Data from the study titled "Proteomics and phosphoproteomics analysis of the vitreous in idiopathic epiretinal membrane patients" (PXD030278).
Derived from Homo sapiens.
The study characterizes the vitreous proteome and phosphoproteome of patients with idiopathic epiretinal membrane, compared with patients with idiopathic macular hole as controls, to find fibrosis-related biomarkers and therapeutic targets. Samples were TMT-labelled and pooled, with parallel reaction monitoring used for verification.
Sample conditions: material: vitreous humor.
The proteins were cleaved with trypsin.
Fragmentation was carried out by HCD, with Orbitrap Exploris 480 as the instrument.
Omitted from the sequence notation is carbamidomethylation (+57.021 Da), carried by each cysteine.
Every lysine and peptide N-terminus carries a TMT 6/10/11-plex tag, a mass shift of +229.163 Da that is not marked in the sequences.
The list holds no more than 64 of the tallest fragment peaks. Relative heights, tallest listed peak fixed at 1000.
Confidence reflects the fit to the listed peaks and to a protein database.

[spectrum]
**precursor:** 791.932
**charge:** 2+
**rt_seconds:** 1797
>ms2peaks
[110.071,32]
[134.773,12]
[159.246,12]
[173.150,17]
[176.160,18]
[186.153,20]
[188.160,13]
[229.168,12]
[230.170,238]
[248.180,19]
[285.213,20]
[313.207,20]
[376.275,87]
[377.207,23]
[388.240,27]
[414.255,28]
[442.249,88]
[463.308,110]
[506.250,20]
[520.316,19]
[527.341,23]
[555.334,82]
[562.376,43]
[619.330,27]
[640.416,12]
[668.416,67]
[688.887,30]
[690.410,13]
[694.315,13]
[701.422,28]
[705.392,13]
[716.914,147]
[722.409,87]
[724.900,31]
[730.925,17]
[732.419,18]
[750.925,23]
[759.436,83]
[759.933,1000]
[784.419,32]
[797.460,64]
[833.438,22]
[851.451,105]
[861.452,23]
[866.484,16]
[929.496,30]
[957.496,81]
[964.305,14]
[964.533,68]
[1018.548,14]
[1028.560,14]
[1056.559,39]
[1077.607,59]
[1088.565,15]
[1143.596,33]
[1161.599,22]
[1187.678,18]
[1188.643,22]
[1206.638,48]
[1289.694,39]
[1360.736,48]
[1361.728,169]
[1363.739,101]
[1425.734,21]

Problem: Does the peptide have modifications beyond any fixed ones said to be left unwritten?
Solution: Yes. Modification list: oxidation on M1.

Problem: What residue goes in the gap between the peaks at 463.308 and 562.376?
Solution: Between the peaks lies a gap of 99.068, matching valine (V), for which the residue mass is 99.068.

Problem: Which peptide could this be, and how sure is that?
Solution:
* M[Oxidation]ELLECVSK - high

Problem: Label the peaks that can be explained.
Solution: 759.933 [p-CH4SO^2+], 230.170 [cleaved tag], 463.308 [y2], 851.451 [y5], 442.249 [b2-CH4SO], 376.275 [y1], 722.409 [y4], 555.334 [b3-CH4SO], 957.496 [b6-CH4SO], 964.533 [y6], 668.416 [b4-CH4SO], 797.460 [b5-CH4SO], 1077.607 [y7], 1206.638 [y8], 562.376 [y3], 1056.559 [b7-CH4SO], 1143.596 [b8-CH4SO], 619.330 [b3], 861.452 [b5], 377.207 [b1], 1188.643 [y8-H2O], 833.438 [y5-H2O], 506.250 [b2], 732.419 [b4], 705.392 [y4-NH3]

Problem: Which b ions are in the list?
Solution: b1, b2, b3, b4 and b5.

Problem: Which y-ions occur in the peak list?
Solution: y1, y2, y3, y4, y5, y6, y7 and y8.